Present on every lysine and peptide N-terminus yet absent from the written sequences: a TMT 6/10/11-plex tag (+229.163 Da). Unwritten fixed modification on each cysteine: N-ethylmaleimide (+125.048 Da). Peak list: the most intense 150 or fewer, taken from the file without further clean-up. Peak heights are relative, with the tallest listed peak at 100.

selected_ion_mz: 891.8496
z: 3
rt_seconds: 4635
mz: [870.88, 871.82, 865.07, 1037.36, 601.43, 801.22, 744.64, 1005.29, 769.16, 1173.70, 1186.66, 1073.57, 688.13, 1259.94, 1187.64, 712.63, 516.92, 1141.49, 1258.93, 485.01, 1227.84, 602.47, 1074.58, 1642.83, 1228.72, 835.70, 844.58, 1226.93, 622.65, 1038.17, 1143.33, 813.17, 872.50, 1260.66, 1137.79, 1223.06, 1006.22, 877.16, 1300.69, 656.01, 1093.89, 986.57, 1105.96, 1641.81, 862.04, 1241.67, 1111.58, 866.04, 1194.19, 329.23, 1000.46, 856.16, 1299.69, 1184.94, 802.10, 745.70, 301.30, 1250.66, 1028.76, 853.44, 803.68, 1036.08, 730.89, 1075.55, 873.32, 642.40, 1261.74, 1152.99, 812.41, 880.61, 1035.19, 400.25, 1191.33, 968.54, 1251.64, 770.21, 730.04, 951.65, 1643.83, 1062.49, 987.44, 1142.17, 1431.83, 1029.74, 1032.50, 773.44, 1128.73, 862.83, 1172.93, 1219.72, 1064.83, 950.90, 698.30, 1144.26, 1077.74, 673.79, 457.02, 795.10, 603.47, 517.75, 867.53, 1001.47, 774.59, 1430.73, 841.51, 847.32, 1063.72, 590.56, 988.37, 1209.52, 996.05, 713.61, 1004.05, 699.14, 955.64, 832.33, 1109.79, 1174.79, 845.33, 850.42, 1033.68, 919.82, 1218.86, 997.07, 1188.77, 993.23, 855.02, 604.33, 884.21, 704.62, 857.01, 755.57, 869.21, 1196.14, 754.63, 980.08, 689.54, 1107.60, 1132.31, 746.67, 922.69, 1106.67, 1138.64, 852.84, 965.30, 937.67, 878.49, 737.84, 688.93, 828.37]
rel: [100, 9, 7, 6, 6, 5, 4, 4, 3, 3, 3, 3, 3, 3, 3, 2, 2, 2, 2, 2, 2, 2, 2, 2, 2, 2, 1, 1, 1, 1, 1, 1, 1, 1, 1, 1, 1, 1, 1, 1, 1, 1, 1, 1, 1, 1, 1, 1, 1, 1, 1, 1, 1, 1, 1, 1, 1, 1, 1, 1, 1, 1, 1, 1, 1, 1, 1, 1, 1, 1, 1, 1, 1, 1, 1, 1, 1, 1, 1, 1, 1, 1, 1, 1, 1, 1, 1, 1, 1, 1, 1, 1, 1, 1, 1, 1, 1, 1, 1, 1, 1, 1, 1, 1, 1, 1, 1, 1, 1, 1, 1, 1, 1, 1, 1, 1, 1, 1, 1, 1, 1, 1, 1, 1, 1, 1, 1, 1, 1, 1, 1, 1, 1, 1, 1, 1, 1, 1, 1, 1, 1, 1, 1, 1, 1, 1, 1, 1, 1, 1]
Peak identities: 516.92 [b6²⁺] | 601.43 [y5] | 602.47 [y5+i] | 688.13 [b9²⁺] | 744.64 [b10²⁺] | 801.22 [b11²⁺] | 1037.36 [b16²⁺] | 1073.57 [y10] | 1074.58 [y10+i] | 1186.66 [y11] | 1187.64 [y11+i]
Rank 1: VAGM[Oxidation]AKPNMIISVNGDLVTIR, probability 75%; VAGMAKPNM[Oxidation]IISVNGDLVTIR, probability 10%
The peaks do not settle the modification site.
From protein: Fatty acid-binding protein, adipocyte (Fabp4, P04117)

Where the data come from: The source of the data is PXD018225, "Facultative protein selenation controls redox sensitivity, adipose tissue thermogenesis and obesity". The specimen is from Mus musculus. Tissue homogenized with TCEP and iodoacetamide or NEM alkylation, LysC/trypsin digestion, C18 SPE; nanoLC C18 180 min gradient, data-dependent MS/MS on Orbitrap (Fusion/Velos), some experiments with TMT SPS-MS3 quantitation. The enzyme used for digestion was trypsin. The instrument in this experiment was LTQ Orbitrap Velos; ions were fragmented by CID. Expect fragment mass errors of up to 0.5 m/z.